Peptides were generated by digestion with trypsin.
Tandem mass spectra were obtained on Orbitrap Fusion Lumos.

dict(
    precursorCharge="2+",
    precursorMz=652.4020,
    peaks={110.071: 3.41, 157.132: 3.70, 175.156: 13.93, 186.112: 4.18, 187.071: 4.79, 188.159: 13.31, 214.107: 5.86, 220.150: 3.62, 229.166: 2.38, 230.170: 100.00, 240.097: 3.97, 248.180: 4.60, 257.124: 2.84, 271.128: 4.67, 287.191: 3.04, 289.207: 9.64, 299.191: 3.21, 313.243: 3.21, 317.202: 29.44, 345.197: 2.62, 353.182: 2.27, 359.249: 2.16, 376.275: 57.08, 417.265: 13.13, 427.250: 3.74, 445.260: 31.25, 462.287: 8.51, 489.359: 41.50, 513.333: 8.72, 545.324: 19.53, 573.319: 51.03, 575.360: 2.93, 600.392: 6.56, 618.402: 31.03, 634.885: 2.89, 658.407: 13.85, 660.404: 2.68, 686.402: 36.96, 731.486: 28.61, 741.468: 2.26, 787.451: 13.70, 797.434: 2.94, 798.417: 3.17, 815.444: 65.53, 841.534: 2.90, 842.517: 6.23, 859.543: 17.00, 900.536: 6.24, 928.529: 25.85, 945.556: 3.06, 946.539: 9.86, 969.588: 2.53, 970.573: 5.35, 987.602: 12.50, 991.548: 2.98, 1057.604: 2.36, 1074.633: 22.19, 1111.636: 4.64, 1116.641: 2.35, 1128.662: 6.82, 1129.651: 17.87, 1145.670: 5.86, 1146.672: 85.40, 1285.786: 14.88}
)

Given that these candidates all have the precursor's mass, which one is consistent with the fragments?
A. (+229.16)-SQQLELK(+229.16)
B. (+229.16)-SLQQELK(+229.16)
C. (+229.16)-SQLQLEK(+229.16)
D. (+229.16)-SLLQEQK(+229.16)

A

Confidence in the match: secure
Peak assignments: 230.170 tag ion, 257.124 internal-QQ, 289.207 a1, 317.202 b1, 359.249 y1-NH3, 376.275 y1, 417.265 a2, 427.250 b2-H2O, 445.260 b2, 489.359 y2, 545.324 a3, 573.319 b3, 600.392 y3-H2O, 618.402 y3, 658.407 a4, 686.402 b4, 731.486 y4, 787.451 a5, 797.434 b5-H2O, 798.417 b5-NH3, 815.444 b5, 841.534 y5-H2O, 842.517 y5-NH3, 859.543 y5, 900.536 a6, 928.529 b6, 969.588 y6-H2O, 970.573 y6-NH3, 987.602 y6